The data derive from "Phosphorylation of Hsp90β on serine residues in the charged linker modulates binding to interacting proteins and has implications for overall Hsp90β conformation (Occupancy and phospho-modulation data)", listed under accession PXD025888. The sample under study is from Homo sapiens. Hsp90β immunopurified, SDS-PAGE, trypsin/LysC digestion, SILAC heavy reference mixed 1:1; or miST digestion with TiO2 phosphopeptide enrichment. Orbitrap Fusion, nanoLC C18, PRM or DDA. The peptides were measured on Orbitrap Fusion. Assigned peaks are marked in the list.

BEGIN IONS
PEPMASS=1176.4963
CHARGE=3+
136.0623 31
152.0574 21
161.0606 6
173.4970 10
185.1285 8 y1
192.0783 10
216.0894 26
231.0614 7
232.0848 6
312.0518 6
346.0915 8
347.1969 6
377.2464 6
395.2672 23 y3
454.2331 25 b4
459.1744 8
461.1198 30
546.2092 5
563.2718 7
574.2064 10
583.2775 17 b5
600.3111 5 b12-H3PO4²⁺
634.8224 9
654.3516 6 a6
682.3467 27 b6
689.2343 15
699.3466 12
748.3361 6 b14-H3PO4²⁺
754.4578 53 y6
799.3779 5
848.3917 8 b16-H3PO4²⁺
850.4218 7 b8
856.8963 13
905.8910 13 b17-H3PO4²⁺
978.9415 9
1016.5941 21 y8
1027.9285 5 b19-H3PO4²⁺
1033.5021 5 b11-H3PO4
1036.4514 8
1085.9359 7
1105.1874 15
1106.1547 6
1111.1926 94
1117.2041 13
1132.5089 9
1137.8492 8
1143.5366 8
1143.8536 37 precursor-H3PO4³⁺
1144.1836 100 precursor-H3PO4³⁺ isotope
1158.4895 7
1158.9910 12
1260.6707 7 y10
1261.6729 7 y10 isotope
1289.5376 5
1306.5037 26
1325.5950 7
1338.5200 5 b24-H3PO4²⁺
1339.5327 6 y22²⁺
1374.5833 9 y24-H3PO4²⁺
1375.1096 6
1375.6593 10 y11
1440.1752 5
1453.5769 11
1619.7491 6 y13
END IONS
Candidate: AR[+10.0083]TDEVPAGGS[+79.9663]R[+10.0083]S[+79.9663]EAEDEDDEDYVPYVPLR[+10.0083]
Confidence in the match: almost certain
Modifications: a heavy SILAC label on R2, phosphorylation on S11, a heavy SILAC label on R12, phosphorylation on S13 and a heavy SILAC label on R30; Molecular formula: C122[13C]18H215N27[15N]12O62P2; Monoisotopic mass: 3526.4593 Da; Mass error: +2.2 ppm; Matched intensity: 45%; Source protein: Probable ATP-dependent RNA helicase DDX41 (DDX41, Q9UJV9); Position in protein: 11-40; Protein's organism: Homo sapiens; Observed mass: 3526.467 Da; Residues the ladder does not order: A1-D4, P7-A8, G9-D17, E18-D19, E21-D22, Y23-V24, P25-V27, P28-L29